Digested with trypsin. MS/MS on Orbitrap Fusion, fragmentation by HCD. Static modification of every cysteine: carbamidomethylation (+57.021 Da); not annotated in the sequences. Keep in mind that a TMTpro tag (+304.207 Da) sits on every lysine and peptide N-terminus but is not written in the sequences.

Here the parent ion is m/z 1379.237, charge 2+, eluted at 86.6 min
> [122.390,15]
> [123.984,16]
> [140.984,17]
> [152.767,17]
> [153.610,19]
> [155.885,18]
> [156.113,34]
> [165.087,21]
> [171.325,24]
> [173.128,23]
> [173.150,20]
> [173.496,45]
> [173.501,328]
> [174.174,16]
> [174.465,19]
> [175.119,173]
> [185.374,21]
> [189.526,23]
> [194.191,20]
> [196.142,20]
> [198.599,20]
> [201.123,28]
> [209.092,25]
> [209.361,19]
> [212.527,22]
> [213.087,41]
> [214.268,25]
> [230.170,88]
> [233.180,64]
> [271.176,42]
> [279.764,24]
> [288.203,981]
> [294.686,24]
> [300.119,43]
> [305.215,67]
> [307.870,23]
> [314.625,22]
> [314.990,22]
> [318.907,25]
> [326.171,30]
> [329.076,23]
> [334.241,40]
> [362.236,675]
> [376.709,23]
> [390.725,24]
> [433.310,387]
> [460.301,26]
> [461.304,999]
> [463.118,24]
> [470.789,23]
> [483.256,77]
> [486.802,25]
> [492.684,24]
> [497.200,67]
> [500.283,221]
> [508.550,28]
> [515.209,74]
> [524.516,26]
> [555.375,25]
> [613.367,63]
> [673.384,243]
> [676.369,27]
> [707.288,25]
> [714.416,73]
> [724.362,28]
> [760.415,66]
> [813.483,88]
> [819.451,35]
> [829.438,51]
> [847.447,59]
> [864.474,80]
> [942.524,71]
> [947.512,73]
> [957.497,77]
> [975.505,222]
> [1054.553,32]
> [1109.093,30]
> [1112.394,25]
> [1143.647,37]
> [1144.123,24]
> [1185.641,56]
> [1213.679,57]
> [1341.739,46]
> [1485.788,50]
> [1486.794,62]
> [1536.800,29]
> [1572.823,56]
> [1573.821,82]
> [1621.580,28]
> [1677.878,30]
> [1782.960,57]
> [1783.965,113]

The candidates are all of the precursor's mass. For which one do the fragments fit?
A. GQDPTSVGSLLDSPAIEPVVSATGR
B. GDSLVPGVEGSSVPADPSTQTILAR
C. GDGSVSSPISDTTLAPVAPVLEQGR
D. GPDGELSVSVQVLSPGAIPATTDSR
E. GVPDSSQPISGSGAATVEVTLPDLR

Answer: E

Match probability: 99%
Fragment assignments: 175.12 y1, 288.20 y2, 500.28 y4, 613.37 y5, 714.42 y6, 813.48 y7, 942.52 y8, 1213.68 y11, 1341.74 y13, 1485.79 y15, 1572.82 y16, 1782.96 y18, 362.24 b1, 461.30 b2, 673.38 b4, 760.42 b5, 847.45 b6, 975.51 b7, 1185.64 b9, 271.18 y2-NH3, 483.26 y4-NH3, 829.44 b6-H2O, 957.50 b7-H2O, 1054.55 b8-H2O, 334.24 a1, 433.31 a2, 819.45 a6, 947.51 a7, 173.13 internal IS-CO, 201.12 internal IS, 213.09 internal PD, 300.12 internal PDS, 326.17 internal LPD, 515.21 internal PDSSQ, 305.22 whole tag, 1486.79 y15 isotope, 1573.82 y16 isotope, 1783.97 y18 isotope